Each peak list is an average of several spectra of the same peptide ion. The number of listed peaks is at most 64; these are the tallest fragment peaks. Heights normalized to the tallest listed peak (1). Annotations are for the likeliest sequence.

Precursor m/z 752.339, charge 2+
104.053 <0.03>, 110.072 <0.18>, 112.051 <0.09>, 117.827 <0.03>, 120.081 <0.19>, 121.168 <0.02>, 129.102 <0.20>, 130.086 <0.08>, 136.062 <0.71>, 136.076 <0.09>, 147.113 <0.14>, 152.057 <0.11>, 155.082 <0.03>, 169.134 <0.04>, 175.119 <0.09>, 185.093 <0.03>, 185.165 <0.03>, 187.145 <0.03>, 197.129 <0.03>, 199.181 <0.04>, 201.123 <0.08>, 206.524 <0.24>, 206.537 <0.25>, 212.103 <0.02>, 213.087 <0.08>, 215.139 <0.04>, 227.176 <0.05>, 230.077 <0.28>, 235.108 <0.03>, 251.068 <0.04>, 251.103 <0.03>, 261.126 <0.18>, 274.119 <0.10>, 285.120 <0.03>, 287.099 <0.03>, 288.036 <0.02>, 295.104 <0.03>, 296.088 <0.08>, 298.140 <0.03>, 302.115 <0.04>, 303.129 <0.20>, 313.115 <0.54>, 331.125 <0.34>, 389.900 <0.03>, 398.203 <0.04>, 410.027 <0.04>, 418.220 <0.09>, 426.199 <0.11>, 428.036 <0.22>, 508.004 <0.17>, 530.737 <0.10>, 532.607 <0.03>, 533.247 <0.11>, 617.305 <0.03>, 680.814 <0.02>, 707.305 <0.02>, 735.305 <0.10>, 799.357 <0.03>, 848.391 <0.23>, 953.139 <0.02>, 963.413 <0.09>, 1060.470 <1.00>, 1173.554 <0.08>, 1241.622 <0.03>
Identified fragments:
185.093: int. PD-28
187.145: int. TL-28
197.129: int. TL-18
201.123: int. LS
213.087: int. PD
215.139: int. TL
230.077: b2
303.129: a3
313.115: b3-18
331.125: b3
418.220: y3
426.199: b4-18
530.737: y9(2+)
533.247: y4
735.305: y6
848.391: y7
963.413: y8
1060.470: y9
1173.554: y10
Candidate: DNTLPDLSDDRGW
Certainty: very strong, 99%
Could also be: n/a
Theoretical neutral mass: 1502.6638 Da | Share of listed intensity explained: 47% | Cleavages seen: 8 of 12 | Taxon: Escherichia coli

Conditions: The sample was taken from Escherichia coli. Ion dissociation was performed by HCD.